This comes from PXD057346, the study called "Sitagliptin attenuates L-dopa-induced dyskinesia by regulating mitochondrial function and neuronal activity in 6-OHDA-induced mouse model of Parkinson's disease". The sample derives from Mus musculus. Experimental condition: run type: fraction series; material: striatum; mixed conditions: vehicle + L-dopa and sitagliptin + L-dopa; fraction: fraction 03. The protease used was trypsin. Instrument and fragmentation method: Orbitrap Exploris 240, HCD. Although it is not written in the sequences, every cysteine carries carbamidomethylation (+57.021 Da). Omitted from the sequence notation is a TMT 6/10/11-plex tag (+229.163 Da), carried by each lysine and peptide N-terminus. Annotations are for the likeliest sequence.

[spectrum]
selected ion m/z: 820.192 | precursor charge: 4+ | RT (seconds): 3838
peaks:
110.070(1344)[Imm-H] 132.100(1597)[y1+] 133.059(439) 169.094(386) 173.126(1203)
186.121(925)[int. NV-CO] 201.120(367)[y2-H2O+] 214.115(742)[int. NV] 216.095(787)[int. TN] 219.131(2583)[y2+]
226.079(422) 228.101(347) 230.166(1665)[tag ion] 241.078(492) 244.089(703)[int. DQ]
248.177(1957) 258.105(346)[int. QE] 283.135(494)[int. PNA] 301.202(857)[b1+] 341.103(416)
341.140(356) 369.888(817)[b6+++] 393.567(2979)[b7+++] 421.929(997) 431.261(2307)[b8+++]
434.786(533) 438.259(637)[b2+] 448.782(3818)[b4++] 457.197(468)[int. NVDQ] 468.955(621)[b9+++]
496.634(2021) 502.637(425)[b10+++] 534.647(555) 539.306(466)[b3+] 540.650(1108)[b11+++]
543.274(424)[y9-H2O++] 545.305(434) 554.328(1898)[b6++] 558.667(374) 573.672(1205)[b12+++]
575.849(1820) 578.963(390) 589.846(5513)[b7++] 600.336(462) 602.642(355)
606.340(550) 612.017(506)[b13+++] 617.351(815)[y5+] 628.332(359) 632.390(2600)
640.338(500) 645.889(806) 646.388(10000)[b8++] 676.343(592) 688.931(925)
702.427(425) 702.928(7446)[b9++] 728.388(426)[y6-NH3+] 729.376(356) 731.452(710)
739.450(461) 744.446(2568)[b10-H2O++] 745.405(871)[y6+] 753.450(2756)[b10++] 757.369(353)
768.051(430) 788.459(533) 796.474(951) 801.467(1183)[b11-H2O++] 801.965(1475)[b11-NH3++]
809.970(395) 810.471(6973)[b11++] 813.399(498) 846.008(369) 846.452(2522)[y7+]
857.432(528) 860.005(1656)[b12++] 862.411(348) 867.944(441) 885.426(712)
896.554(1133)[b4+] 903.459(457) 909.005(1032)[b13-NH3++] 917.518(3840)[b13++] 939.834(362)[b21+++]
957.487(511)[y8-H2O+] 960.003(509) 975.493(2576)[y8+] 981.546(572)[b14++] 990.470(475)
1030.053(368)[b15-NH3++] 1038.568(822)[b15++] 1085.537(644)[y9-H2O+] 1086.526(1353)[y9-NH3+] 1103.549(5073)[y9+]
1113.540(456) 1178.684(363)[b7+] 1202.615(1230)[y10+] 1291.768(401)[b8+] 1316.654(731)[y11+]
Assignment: AHTKPNALLTNVDQNVQETQRLESI
Reliability: very high
Other contenders: n/a
Mods: only the fixed ones
Molecular formula: C135[13C]8H239N39[15N]2O46
Cleavages seen: 22 of 24
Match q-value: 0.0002
Protein's organism: Mus musculus